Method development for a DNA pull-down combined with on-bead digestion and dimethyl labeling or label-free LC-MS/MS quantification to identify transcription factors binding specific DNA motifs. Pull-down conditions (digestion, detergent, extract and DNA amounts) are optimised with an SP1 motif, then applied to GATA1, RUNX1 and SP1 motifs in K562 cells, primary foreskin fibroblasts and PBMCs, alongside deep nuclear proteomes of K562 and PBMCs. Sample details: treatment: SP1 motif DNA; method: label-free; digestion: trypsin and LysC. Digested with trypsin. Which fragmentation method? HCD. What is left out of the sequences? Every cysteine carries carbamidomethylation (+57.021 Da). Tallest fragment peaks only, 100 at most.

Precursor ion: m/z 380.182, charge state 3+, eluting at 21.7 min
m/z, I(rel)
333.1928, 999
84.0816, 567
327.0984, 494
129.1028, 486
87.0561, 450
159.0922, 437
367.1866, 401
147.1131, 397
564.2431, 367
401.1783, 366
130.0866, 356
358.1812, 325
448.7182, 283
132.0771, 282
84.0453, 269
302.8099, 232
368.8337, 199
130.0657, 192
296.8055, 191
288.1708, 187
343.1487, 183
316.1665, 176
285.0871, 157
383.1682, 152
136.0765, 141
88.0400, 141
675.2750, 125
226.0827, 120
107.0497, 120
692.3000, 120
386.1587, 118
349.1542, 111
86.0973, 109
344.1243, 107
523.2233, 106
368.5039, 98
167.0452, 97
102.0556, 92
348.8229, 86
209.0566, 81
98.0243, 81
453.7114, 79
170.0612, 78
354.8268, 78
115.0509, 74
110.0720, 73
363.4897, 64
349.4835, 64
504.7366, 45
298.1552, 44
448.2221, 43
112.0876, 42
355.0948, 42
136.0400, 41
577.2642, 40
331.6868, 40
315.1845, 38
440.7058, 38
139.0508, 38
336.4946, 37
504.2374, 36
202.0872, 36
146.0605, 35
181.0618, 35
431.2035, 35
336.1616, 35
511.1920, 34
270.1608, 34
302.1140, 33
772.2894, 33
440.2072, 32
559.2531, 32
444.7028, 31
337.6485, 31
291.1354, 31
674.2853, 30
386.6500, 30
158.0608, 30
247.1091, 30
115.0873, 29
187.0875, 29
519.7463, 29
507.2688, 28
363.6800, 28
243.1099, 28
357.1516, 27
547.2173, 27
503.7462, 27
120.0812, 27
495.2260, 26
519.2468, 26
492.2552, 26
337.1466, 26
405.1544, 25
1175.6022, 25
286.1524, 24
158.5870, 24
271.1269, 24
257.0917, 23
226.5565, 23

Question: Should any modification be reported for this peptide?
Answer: No, none to report.

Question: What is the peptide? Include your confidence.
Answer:
1) NQYREDWK, probability 0.99

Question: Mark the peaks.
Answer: 84.0453 imm E-H2O; 84.0816 imm K-NH3; 87.0561 a1; 88.0400 imm D; 102.0556 imm E; 112.0876 imm R-NH3; 129.1028 y1-H2O; 130.0866 y1-NH3; 136.0765 imm Y; 147.1131 y1; 158.5870 y2-NH3²⁺; 159.0922 imm W; 226.0827 b2-NH3; 243.1099 b2; 315.1845 y2-H2O; 316.1665 y2-NH3; 333.1928 y2; 337.6485 b5-NH3²⁺; 358.1812 y5-H2O²⁺; 367.1866 y5²⁺; 383.1682 RED-H2O internal; 401.1783 RED internal; 440.2072 y6-NH3²⁺; 448.2221 y3; 448.7182 y6²⁺; 503.7462 y7-H2O²⁺; 504.2374 y7-NH3²⁺; 504.7366 y7-NH3²⁺ isotope; 559.2531 y4-H2O; 564.2431 YRED internal; 577.2642 y4; 674.2853 b5-NH3

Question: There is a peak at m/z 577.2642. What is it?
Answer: mz=577.2642; ion=y4; description=the last 4 residues (EDWK), charge 1+

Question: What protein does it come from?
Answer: DNA topoisomerase 1 (TOP1, P11387), residues 459 to 466.

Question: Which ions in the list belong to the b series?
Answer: b2.

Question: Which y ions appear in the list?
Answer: y1, y2, y3, y4, y5 and y6.